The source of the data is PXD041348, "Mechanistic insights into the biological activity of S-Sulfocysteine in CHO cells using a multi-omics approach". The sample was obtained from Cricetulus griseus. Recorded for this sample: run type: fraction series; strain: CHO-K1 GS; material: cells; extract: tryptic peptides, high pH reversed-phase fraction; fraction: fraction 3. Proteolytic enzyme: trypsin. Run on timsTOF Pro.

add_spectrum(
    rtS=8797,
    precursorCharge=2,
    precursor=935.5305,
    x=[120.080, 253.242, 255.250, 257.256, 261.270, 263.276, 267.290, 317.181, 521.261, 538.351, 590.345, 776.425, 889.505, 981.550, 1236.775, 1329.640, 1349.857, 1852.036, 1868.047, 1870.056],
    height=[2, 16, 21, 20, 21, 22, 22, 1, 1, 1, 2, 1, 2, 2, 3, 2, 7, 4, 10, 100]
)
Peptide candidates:
#1 (tmtpro)-GLDWLSNELSK(tmtpro) [90%]
Molecular formula: C72[13C]14H138N16[15N]4O25
Monoisotopic mass: 1869.0493 Da
Precursor error: -1.5 ppm
Intensity explained: 41%
Backbone bonds with an ion: 4 of 10
Protein match: ADP-ribosylation factor (Arf4, G3GUS2)
Protein positions: 169-179
Neutral mass: 1869.046 Da
Peptide ends: one end was not made by the enzyme
Order not fixed by the main ion series: G1-D3, S6-L9, S10-K11
Fragment assignments:
538.351  y2
981.550  y6
590.345  b3
776.425  b4
889.505  b5
1870.056  parent